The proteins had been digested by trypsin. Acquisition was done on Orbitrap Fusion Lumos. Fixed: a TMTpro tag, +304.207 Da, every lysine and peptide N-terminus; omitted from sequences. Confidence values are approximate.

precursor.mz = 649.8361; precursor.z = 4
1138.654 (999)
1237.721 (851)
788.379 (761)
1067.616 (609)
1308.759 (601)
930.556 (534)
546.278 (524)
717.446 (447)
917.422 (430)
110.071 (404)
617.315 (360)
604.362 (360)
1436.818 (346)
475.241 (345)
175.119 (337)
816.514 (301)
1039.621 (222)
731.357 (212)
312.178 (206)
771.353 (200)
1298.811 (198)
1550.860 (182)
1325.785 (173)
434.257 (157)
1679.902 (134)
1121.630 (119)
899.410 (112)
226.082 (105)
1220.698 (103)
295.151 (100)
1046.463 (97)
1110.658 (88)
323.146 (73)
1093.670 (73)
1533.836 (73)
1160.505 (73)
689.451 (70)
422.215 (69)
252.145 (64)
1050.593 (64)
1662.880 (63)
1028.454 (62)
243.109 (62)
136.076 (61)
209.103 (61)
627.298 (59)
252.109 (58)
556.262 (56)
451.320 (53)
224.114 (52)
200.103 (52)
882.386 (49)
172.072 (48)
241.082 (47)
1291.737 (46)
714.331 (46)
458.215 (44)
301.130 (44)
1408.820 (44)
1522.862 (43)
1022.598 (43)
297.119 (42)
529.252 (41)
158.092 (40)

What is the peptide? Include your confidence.
ELGLVNHAVAQNEEGNAAYHR
Probability: 99%

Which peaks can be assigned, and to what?
110.071 -> H immonium, 136.076 -> Y immonium, 158.092 -> y1-NH3+, 172.072 -> int GN, 175.119 -> y1+, 200.103 -> int AQ, 209.103 -> int HA, 224.114 -> int NH-CO, 243.109 -> int QN, 252.109 -> int NH, 295.151 -> y2-NH3+, 301.130 -> int YH, 312.178 -> y2+, 323.146 -> int NHA, 422.215 -> int VNHA, 434.257 -> b1+, 458.215 -> y3-NH3+, 475.241 -> y3+, 529.252 -> y4-NH3+, 546.278 -> y4+, 556.262 -> y15+++, 604.362 -> b3+, 617.315 -> y5+, 627.298 -> y17+++, 689.451 -> a4+, 714.331 -> y6-NH3+, 717.446 -> b4+, 731.357 -> y6+, 771.353 -> y7-NH3+, 788.379 -> y7+, 816.514 -> b5+, 899.410 -> y8-H2O+, 917.422 -> y8+, 930.556 -> b6+, 1028.454 -> y9-H2O+, 1039.621 -> a7+, 1046.463 -> y9+, 1050.593 -> b7-NH3+, 1067.616 -> b7+, 1110.658 -> a8+, 1121.630 -> b8-NH3+, 1138.654 -> b8+, 1160.505 -> y10+, 1220.698 -> b9-NH3+, 1237.721 -> b9+, 1291.737 -> b10-NH3+, 1308.759 -> b10+, 1408.820 -> a11+, 1436.818 -> b11+, 1522.862 -> a12+, 1533.836 -> b12-NH3+, 1550.860 -> b12+, 1662.880 -> b13-NH3+, 1679.902 -> b13+

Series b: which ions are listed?
b1, b3, b4, b5, b6, b7, b8, b9, b10, b11, b12 and b13.

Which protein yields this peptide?
Enoyl-CoA hydratase domain-containing protein 2, mitochondrial (Echdc2, Q3TLP5), residues 207 to 227.

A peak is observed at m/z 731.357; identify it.
m/z 731.357 is y6+: the last 6 residues (NAAYHR), charge 1+.

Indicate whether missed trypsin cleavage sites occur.
None were missed.